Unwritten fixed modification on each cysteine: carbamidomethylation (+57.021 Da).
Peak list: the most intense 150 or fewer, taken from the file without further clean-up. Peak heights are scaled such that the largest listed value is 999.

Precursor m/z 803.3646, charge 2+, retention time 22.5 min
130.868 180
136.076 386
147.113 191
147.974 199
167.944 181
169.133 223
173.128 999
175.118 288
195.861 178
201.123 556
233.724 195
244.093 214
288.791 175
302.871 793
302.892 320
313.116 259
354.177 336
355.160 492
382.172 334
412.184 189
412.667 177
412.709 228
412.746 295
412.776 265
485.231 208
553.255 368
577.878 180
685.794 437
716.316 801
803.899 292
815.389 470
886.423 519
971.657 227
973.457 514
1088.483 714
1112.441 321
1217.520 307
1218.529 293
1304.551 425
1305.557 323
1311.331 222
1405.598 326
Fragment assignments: 175.12: y1; 553.26: y4; 716.32: y5; 815.39: y6; 886.42: y7; 973.46: y8; 1088.48: y9; 1217.52: y10; 1304.55: y11; 1405.60: y12; 201.12: b2; 173.13: a2; 136.08: imm. Y; 1218.53: y10 M+1; 1305.56: y11 M+1
Suggested sequence: SLTSEDSAVYFCAR
Estimated confidence: 99%
Modifications: only the fixed ones
Molecular formula: C68H104N18O25S
Theoretical neutral mass: 1604.7141 Da
Precursor mass error: +0.4 ppm
Explained intensity: 50%
Bonds covered: 10 of 13
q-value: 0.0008
Precursor neutral mass: 1604.715 Da
Residues the ladder does not order: S1-L2, F11-A13

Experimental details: Sampled organism(s): Mus musculus. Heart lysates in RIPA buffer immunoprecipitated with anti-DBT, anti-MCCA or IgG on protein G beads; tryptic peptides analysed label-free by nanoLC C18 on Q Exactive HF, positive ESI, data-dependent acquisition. Enzymatic digestion was performed using trypsin. Fragmentation = HCD.